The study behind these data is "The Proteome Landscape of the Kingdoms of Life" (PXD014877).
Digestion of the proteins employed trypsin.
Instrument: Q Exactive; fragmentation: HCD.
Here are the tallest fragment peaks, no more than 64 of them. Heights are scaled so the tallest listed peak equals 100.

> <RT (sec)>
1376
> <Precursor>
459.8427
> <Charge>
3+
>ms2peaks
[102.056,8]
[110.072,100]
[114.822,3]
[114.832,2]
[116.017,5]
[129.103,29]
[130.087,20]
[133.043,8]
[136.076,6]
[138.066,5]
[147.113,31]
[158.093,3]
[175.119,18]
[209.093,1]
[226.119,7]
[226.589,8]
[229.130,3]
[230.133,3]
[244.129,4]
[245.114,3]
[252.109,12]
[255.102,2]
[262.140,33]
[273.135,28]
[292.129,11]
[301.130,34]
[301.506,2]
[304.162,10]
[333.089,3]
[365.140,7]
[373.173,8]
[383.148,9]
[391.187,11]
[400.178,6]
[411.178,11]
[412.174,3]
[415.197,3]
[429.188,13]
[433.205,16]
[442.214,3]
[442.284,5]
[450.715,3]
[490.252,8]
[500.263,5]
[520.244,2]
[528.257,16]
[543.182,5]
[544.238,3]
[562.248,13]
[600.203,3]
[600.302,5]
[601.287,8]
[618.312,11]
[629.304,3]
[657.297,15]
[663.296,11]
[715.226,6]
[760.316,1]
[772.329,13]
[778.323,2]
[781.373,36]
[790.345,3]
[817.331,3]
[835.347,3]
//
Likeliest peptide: HNMC[+57.0215]GDTEEER
Match probability: 0.99
Elemental formula: C51H80N18O23S2; Monoisotopic mass: 1376.5085 Da; Precursor mass error: -1.6 ppm; Bonds covered: 9 of 10; From protein: Glutathione S-transferase (GSTM3, Q2KIV8); Residues: 88-98; Precursor neutral mass: 1376.506 Da; Residues the ladder does not order: H1-N2
Fragment matches:
mz,ion
102.06,immonium E
110.07,immonium H
133.04,immonium C(cam)
158.09,y1-NH3+
175.12,y1+
252.11,b2+
304.16,y2+
333.09,int(C[+57.0215]GD)
365.14,b3-H2O+
383.15,b3+
415.20,y3-H2O+
433.21,y3+
543.18,b4+
544.24,y4-H2O+
562.25,y4+
600.20,b5+
663.30,y5+
715.23,b6+
760.32,y6-H2O+
778.32,y6+
817.33,y7-H2O+
835.35,y7+